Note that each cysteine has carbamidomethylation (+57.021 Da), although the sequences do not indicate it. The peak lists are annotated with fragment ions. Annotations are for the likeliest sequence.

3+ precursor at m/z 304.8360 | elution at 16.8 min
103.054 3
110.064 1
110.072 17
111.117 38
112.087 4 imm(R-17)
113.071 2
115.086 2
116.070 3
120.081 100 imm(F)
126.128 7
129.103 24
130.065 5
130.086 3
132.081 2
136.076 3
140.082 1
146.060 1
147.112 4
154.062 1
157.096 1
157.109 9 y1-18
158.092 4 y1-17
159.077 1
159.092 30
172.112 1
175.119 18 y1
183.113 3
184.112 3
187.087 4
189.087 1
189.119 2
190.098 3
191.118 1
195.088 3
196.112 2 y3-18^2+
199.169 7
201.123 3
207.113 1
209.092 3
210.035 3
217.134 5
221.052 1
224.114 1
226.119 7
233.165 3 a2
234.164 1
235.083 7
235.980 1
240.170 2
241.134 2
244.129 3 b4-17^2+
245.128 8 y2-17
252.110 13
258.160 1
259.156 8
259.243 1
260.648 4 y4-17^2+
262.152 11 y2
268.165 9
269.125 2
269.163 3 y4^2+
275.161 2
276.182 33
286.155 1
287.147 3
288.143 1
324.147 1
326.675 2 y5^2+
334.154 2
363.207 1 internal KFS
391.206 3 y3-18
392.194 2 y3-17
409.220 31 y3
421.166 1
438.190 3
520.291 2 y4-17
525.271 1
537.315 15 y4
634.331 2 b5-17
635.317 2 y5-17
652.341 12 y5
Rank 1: FLDKFSR, 0.99
Elemental formula: C43H65N11O11
Taxon: Vibrio cholerae
Measured neutral mass: 911.486 Da
Order not fixed by the main ion series: F1-L2

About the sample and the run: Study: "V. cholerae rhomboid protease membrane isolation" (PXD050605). This one is from Vibrio cholerae O1 biovar El Tor str. N16961. Sample details: strain: N16961; material: membrane fraction; fraction: gel band 10. Enzyme: trypsin. The spectra were recorded on Orbitrap Fusion Lumos.